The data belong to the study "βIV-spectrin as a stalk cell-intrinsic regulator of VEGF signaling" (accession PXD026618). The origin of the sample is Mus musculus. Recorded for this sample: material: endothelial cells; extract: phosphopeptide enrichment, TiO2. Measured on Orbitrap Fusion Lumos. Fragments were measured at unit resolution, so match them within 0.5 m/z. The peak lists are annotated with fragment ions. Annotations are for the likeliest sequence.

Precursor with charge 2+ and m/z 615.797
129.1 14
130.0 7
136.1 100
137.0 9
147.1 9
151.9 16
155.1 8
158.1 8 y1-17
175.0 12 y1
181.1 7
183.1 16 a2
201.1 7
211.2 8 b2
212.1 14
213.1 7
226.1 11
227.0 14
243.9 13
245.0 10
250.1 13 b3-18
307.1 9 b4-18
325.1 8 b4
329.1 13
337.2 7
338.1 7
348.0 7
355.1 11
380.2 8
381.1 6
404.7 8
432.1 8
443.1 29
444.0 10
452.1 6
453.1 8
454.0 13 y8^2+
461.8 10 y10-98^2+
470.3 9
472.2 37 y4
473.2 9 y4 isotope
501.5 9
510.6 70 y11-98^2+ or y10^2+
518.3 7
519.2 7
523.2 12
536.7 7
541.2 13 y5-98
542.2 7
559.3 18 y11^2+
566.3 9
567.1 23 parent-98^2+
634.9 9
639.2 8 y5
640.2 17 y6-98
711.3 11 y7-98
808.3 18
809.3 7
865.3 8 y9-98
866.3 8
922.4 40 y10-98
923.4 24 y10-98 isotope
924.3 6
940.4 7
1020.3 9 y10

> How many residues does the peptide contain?
It contains 12 residues.

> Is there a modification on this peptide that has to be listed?
Yes. The peptide carries the following: phosphorylation on S8.

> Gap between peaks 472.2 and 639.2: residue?
That is a gap of 167.0, so it matches serine (S) with phosphorylation (residue mass 167.0).

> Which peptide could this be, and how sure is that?
LPGGPAVS[Phospho]PAER - firm

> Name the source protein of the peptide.
DDB1- and CUL4-associated factor 10 (Dcaf10, A2AKB9), residues 60 to 71.